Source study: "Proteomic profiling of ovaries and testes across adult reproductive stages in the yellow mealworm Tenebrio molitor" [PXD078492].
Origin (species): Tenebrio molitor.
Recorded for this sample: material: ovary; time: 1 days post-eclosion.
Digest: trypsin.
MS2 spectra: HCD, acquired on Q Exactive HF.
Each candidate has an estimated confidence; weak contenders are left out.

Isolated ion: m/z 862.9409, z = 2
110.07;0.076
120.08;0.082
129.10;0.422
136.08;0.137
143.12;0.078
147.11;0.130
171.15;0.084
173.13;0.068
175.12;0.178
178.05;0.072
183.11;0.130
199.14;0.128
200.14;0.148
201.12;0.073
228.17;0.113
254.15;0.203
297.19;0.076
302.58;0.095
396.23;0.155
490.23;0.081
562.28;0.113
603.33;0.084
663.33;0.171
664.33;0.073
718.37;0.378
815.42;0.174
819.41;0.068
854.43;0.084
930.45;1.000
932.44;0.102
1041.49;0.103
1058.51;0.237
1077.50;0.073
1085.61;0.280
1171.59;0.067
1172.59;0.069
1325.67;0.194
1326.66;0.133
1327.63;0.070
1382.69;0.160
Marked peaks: 175.12 is y_1+ | 562.28 is y_4+ | 718.37 is y_6+ | 930.45 is y_8+ | 1058.51 is y_9+ | 1171.59 is y_10+ | 1325.67 is y_12+ | 663.33 is y_12++ | 1382.69 is y_13+ | 201.12 is b_2+ | 1041.49 is y_9-NH3+ | 183.11 is b_2-H2O+ | 254.15 is b_3-H2O+ | 173.13 is a_2+ | 854.43 is parent-NH3++ | 396.23 is PGLQ internal | 1172.59 is y_10+ isotope
Putative IDs:
#1 VTAAGPGLQPDGVC(+57.02)INR - very strong, 99%
Modified residues: carbamidomethylation on C14; Chemical formula: C72H121N23O24S; Mass error: -0.2 ppm; Share of listed intensity explained: 55%; From protein: Calponin-homology (CH) domain-containing protein (GEV33_006062, A0A8J6HDC3); Location: 480-496; Protein's organism: Tenebrio molitor; Precursor neutral mass: 1723.867 Da